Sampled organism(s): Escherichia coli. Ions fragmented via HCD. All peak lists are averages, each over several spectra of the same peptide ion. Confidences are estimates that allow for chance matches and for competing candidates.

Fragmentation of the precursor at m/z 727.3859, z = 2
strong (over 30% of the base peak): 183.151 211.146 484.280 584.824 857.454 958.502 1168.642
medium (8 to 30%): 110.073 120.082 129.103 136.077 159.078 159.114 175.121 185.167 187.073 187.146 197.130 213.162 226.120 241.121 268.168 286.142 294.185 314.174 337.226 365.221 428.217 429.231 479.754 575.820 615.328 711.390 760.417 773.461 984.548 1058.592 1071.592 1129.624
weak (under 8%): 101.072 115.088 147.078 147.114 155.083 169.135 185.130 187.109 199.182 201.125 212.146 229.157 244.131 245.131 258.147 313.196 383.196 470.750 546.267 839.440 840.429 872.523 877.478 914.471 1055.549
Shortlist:
1. N(deam)AVPITPTLNREQ: 99%
Mods: deamidation on N1
Formula: C62H104N18O22
Explained intensity: 57%
Bond coverage: 7 of 12
Residues the ladder does not order: N1-A2, P7-L9, N10-E12
Fragment ions: 147.078 [y1+]; 546.267 [y4+]; 857.454 [y7+]; 429.231 [y7++]; 958.502 [y8+]; 479.754 [y8++]; 1071.592 [y9+]; 1168.642 [y10+]; 584.824 [y10++]; 187.073 [b2+]; 286.142 [b3+]; 383.196 [b4+]; 839.440 [y7-H2O+]; 840.429 [y7-NH3+]; 470.750 [y8-H2O++]; 575.820 [y10-H2O++]; 159.078 [a2+]; 258.147 [a3+]; 169.135 [int VP-CO]; 183.151 [int PI-CO]; 197.130 [int VP]; 211.146 [int PI]; 268.168 [int AVP]; 711.390 [int PTLNRE]; 101.072 [imm(Q)]; 212.146 [int PI M+1]